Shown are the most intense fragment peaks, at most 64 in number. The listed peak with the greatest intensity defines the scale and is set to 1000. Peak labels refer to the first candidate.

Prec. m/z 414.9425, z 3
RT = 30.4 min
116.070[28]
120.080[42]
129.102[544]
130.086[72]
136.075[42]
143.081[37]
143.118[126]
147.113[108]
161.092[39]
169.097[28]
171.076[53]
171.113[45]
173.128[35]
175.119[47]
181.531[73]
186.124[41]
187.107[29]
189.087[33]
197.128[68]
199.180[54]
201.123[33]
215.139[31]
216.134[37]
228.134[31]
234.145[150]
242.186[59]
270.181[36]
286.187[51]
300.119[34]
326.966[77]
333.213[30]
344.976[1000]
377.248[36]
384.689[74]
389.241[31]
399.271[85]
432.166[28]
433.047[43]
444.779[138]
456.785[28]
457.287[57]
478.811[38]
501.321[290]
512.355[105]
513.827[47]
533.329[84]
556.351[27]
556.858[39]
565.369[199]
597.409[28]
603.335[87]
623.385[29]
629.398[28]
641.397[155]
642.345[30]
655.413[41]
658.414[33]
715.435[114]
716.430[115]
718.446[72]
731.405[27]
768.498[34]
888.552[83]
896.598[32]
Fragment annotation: 129.102 (y1-H2O+), 130.086 (y1-NH3+), 147.113 (y1+), 215.139 (y4-NH3++), 216.134 (y2-H2O+), 234.145 (y2+), 242.186 (b2+), 333.213 (y3+), 377.248 (y10+++), 444.779 (y8++), 501.321 (y9++), 533.329 (y5+), 556.858 (y10-NH3++), 565.369 (y10++), 718.446 (y6+), 888.552 (y8+)
Putative peptide: IKLGLK[Carbamidomethyl]SLVSK, 0.70 / IKLGIK[Carbamidomethyl]SLVSK, 0.20
Neutral mass: 1241.806 Da

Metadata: Taxon: Homo sapiens. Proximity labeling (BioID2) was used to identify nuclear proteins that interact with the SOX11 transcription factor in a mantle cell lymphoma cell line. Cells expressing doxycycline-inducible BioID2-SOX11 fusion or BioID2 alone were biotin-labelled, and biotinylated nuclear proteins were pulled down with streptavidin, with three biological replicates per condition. Experimental condition: strain: JVM2; material: nuclear protein extract; genotype: BioID2-SOX11 fusion; treatment: doxycycline 0.1 ug/mL and biotin 50 uM; time: 24 h; extract: streptavidin pull-down of biotinylated proteins. The digest was prepared with trypsin. Spectra were acquired by HCD fragmentation; the instrument was Orbitrap Fusion Lumos.